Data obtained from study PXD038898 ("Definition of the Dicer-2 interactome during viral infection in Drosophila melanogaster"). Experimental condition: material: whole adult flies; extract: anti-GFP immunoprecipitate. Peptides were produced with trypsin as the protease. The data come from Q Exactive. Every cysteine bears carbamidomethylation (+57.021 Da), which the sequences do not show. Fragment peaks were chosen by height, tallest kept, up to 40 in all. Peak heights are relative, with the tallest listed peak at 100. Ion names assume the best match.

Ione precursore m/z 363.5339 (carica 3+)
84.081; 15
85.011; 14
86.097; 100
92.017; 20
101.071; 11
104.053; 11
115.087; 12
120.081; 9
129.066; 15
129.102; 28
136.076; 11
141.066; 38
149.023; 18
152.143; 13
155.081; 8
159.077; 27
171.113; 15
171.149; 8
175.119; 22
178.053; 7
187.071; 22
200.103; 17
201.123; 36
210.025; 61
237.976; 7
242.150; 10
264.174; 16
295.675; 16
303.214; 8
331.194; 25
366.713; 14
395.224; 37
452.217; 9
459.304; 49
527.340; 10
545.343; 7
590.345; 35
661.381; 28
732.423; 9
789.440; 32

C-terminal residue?
Arginine, written R.

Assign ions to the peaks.
175.12  y1 +R
303.21  y2 +K
459.30  y4 +GV
590.35  y5 +M
295.68  y5²⁺
661.38  y6 +A
331.19  y6²⁺
732.42  y7 +A
366.71  y7²⁺
789.44  y8 +G
395.22  y8²⁺
187.07  b2 +AD
159.08  a2
101.07  internal GA-CO
129.07  internal GA
171.11  internal LG
200.10  internal GAA
242.15  internal LGA
84.08  K-NH3 immonium
86.10  L/I immonium
104.05  M immonium

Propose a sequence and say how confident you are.
ADLGAAMGVKR 0.99